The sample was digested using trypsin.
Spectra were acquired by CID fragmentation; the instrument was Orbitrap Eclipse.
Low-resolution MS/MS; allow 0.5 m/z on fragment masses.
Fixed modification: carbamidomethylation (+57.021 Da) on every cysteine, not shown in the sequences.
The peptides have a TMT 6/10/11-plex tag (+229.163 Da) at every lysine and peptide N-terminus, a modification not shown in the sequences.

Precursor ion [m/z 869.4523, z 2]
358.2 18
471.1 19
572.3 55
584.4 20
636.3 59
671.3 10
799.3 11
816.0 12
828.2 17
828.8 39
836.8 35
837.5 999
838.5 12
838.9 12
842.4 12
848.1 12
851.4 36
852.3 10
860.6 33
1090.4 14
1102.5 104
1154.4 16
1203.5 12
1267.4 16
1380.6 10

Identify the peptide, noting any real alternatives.
QILSQSTDSLNM(+15.99)R (confidence 99%)

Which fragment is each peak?
| m/z | ion |
|---|---|
| 636.3 | y5 |
| 1102.5 | b8 |
| 860.6 | p-H2O^2+ |

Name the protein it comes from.
Rho guanine nucleotide exchange factor 2 (Arhgef2, Q60875), residues 169 to 181.

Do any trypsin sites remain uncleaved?
The peptide contains none.

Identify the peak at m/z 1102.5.
The peak at m/z 1102.5 is assigned to b8, which represents the first 8 residues (QILSQSTD), charge 1+.

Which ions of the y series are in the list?
y5.